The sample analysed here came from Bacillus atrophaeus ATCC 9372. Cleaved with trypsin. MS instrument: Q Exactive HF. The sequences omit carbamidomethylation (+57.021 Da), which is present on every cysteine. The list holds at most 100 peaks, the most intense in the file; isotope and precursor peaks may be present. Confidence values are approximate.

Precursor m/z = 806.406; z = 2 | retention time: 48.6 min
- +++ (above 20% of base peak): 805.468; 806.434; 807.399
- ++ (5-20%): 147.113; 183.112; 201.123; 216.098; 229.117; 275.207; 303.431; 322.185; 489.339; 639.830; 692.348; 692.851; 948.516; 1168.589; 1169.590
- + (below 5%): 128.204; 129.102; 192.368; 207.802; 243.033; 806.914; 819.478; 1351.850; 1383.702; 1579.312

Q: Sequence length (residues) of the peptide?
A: Length: 14 residues.

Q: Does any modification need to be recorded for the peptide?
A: No reportable modification.

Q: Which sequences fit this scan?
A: EVSQGYECGITIKK
Confidence: 99%

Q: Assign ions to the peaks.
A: y1+ = 147.113, y2+ = 275.207, y4+ = 489.339, y7+ = 819.478, y8+ = 948.516, y12+ = 1383.702, y12++ = 692.348, b2+ = 229.117, y1-H2O+ = 129.102, y11-H2O++ = 639.830, a2+ = 201.123, internal-SQ = 216.098, y12++ M+1 = 692.851

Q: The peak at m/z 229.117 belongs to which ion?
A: The signal at m/z 229.117 corresponds to b2+, namely the first 2 residues (EV), charge 1+.

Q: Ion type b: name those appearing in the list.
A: b2.

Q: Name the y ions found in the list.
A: y1, y2, y4, y7, y8 and y12.